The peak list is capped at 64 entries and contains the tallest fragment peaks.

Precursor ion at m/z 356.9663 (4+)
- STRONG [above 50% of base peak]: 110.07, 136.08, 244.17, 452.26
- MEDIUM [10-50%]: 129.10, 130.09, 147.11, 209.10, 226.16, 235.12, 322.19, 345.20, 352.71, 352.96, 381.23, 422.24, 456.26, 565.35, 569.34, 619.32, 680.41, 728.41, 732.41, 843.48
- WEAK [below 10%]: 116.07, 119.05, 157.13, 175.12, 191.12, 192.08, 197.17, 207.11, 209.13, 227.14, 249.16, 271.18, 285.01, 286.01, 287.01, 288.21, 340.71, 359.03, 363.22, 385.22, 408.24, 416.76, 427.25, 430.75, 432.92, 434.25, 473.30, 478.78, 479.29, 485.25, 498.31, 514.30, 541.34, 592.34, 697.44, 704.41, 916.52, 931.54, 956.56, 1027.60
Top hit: KLDRLAYIAHPK (99%)
Chemical formula: C66H109N19O16 | Calculated mass: 1423.8300 Da | Precursor error: +4.3 ppm | Explained intensity: 77% | Measured neutral mass: 1423.836 Da | Order not fixed by the main ion series: D3-A6
Ion assignments: [(147.11, "y1"), (244.17, "y2"), (381.23, "y3"), (191.12, "y3++"), (452.26, "y4"), (565.35, "y5"), (728.41, "y6"), (592.34, "y10++"), (432.92, "y11+++"), (697.44, "b6"), (430.75, "b7++"), (129.10, "y1-H2O"), (130.09, "y1-NH3"), (226.16, "y2-H2O"), (227.14, "y2-NH3"), (363.22, "y3-H2O"), (434.25, "y4-H2O"), (680.41, "b6-NH3"), (340.71, "b6-NH3++"), (843.48, "b7-NH3"), (422.24, "b7-NH3++"), (956.56, "b8-NH3"), (478.78, "b8-NH3++"), (1027.60, "b9-NH3"), (514.30, "b9-NH3++"), (352.71, "precursor-NH3++++"), (209.10, "int AH"), (235.12, "int HP"), (322.19, "int IAH"), (385.22, "int LDR"), (456.26, "int DRLA"), (485.25, "int YIAH"), (498.31, "int LDRL"), (110.07, "imm H"), (136.08, "imm Y"), (352.96, "precursor-NH3++++ isotope"), (479.29, "b8-NH3++ isotope")]

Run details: Sample organism: Homo sapiens. Proteolysis: trypsin. Fragmentation was done with HCD.